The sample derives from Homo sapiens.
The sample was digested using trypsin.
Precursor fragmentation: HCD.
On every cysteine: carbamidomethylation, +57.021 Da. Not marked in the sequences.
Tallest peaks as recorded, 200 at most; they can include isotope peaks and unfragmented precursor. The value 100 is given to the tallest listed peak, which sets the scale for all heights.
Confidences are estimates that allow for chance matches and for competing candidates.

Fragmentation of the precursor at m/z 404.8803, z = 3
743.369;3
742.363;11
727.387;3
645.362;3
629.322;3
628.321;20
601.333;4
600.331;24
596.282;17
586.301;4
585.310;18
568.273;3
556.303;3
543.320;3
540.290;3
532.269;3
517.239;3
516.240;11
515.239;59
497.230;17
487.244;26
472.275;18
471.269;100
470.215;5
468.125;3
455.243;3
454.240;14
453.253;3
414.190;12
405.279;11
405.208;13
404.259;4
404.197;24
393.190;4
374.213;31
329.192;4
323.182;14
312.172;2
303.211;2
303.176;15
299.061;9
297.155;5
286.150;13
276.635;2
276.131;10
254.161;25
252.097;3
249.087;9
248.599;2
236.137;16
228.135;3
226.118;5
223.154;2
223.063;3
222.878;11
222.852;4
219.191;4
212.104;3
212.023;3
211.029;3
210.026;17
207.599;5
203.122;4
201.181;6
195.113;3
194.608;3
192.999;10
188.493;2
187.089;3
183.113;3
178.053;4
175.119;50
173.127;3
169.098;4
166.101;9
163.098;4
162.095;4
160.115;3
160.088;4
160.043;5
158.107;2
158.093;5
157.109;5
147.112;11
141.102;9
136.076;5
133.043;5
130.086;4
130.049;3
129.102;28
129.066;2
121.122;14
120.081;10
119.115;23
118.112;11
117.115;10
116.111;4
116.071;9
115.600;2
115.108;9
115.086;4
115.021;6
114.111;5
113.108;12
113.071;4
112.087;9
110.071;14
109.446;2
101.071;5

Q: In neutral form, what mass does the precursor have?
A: The m/z less the proton mass (1.00728), all multiplied by 3, is 1211.619 Da.

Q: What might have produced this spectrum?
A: RPCTLNPAQR (99%)

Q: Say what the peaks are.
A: 101.07 imm. Q, 112.09 imm. R-NH3, 133.04 imm. C(cam), 141.10 internal PA-CO, 157.11 y1-H2O, 158.09 y1-NH3, 169.10 internal PA, 175.12 y1, 207.60 b3++, 212.10 internal NP, 228.14 internal LN, 236.14 y4++, 254.16 b2, 286.15 y2-NH3, 297.16 internal PAQ, 303.18 y2, 374.21 y3, 414.19 b3, 453.25 y4-H2O, 454.24 y4-NH3, 455.24 y4-NH3 isotope, 471.27 y4, 472.28 y4 isotope, 487.24 a4, 497.23 b4-H2O, 515.24 b4, 516.24 b4 isotope, 517.24 b4 2nd isotope, 585.31 y5, 600.33 a5, 601.33 a5 isotope, 628.32 b5, 629.32 b5 isotope, 742.36 b6, 743.37 b6 isotope